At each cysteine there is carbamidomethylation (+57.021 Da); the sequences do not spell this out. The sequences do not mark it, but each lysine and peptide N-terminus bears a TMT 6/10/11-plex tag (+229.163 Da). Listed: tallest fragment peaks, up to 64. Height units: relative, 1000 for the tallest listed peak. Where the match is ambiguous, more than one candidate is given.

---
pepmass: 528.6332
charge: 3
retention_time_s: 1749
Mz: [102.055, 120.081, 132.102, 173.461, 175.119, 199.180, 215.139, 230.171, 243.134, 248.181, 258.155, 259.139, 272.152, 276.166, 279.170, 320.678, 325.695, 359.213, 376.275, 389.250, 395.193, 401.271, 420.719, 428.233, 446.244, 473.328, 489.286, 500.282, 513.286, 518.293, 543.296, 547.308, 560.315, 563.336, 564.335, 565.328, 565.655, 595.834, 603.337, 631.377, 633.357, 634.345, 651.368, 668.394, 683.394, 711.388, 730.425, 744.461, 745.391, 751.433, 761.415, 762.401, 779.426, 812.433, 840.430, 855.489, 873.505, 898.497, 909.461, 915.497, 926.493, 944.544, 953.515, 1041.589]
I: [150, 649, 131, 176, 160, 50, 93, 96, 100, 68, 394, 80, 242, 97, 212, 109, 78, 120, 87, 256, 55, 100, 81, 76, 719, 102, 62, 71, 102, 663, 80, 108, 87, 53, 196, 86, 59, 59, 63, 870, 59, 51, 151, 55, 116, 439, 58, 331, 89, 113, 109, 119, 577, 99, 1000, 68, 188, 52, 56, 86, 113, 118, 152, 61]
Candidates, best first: {"ESPPAEILELTR": "firm, 99%"}
PTMs: only the fixed ones
Monoisotopic mass: 1582.8769 Da
Precursor error: +0.5 ppm
Share of listed intensity explained: 59%
Source protein: Golgi-associated RAB2 interactor protein 6 (GARIN6, Q8NEG0)
Position in protein: 108-119
Organism: Homo sapiens
Precursor neutral mass: 1582.878 Da
Order not fixed by the main ion series: none
Peaks accounted for: E immonium = 102.06, y_1 = 175.12, LT internal = 215.14, cleaved tag = 230.17, EI internal = 243.13, y_2-H2O = 258.16, y_2-NH3 = 259.14, y_2 = 276.17, b_1 = 359.21, y_3 = 389.25, PPAE internal = 395.19, b_2-H2O = 428.23, b_2 = 446.24, y_4-H2O = 500.28, y_4 = 518.29, b_3 = 543.30, y_5 = 631.38, a_5 = 683.39, b_5 = 711.39, y_6 = 744.46, a_6 = 812.43, b_6 = 840.43, y_7-H2O = 855.49, y_7 = 873.51, y_8 = 944.54, b_7 = 953.52, y_9 = 1041.59

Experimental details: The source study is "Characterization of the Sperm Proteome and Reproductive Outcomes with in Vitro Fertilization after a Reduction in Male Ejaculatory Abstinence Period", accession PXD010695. The sample comes from Homo sapiens. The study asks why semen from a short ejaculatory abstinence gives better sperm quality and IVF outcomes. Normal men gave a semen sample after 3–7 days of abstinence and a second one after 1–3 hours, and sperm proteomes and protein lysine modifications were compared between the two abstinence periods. The sample: material: sperm from semen; clinical group: normal. Digestion: trypsin. Precursors were fragmented using HCD; instrument: Orbitrap Fusion.